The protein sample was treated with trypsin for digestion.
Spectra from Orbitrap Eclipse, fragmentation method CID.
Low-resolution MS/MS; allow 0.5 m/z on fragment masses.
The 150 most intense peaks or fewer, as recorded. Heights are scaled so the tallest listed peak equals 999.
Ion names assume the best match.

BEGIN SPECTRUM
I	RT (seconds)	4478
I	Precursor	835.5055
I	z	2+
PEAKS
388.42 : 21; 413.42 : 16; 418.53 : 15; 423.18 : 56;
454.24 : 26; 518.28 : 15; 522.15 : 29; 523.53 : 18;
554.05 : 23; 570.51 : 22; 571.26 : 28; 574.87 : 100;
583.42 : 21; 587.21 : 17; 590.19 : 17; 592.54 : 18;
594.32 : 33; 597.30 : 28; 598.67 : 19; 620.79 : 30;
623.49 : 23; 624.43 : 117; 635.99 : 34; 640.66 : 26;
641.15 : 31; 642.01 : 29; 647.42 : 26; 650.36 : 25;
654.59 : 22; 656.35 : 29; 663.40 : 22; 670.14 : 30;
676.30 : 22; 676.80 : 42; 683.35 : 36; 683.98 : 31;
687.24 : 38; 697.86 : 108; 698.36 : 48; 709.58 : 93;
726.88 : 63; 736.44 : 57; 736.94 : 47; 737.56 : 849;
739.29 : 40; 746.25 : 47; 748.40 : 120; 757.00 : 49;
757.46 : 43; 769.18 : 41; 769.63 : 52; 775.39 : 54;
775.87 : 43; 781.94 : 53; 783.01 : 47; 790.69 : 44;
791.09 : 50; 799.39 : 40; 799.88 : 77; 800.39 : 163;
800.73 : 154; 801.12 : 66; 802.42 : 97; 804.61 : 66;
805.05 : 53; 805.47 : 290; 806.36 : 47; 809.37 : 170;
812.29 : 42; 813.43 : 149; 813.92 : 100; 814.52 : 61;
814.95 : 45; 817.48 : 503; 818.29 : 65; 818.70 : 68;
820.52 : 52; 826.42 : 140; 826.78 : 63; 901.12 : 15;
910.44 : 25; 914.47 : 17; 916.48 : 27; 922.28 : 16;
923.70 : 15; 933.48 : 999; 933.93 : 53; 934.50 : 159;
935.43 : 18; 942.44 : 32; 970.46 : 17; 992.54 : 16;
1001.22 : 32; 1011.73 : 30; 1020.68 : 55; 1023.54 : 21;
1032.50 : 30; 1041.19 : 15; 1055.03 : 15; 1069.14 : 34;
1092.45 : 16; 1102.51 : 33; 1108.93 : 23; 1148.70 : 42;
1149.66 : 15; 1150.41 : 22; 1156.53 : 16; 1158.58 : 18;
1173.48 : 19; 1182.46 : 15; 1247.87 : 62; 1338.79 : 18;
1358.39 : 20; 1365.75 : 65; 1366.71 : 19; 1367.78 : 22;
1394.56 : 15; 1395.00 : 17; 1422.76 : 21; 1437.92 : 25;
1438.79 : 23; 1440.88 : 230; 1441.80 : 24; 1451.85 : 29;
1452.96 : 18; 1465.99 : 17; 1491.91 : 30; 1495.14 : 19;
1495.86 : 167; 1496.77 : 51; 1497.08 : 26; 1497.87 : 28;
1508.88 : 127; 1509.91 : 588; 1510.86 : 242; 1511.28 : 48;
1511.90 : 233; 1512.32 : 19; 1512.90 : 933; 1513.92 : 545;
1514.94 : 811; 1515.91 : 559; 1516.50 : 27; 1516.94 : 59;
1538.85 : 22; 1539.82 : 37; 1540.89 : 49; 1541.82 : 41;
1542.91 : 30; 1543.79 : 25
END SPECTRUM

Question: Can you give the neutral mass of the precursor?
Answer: 1668.996 Da, obtained as 2 × (m/z − 1.00728).

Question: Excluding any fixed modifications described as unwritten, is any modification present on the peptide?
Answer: Yes - a TMTpro tag on the N-terminus and a TMTpro tag on K1.

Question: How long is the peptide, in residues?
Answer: 8 residues long.

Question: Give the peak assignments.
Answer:
423.18  y3+
574.87  b4++
624.43  b5++
650.36  y5+
697.86  b6++
709.58  a1+
737.56  b1+
748.40  b7++
817.48  b2-NH3+
826.42  p-H2O++
916.48  y7-NH3+
933.48  y7+
1020.68  b3+
1148.70  b4+
1149.66  b4+ isotope
1247.87  b5+
1495.86  b7+
1496.77  b7+ isotope

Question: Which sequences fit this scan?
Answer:
* (tmtpro)-K(tmtpro)PWQVFTR, 0.98

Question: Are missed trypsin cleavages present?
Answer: No.

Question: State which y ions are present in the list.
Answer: y3, y5 and y7.

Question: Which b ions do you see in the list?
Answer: b1, b3, b4, b5, b6 and b7.